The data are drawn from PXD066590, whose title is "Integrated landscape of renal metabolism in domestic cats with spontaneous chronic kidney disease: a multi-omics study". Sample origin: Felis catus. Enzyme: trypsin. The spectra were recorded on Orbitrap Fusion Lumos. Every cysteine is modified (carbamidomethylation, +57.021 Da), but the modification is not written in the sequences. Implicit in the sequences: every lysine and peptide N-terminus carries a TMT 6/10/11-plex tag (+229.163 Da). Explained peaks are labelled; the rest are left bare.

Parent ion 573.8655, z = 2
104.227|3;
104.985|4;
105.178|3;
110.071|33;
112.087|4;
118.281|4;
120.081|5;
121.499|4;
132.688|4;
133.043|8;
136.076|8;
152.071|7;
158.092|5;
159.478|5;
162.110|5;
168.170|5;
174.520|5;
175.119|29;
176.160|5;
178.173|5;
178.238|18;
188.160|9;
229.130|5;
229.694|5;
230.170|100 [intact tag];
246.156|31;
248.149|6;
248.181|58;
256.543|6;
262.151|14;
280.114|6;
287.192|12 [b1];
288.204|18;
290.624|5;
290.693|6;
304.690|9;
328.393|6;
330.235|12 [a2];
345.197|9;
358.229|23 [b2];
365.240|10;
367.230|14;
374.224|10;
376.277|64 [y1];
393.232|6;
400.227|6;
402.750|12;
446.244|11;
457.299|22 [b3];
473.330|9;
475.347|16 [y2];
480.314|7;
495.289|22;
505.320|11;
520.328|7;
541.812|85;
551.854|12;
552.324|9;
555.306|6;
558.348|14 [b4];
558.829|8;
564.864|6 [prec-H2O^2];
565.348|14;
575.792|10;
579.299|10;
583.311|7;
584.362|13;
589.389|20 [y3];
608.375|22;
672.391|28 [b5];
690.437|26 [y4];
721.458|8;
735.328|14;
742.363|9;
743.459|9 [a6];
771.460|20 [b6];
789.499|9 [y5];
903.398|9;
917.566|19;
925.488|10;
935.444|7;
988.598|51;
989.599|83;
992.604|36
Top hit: GAVTNVK, firm
Molecular formula: C45[13C]8H93N11[15N]2O14
Precursor mass error: -0.8 ppm
Neutral mass: 1145.716 Da
Residues whose order the peaks leave open: none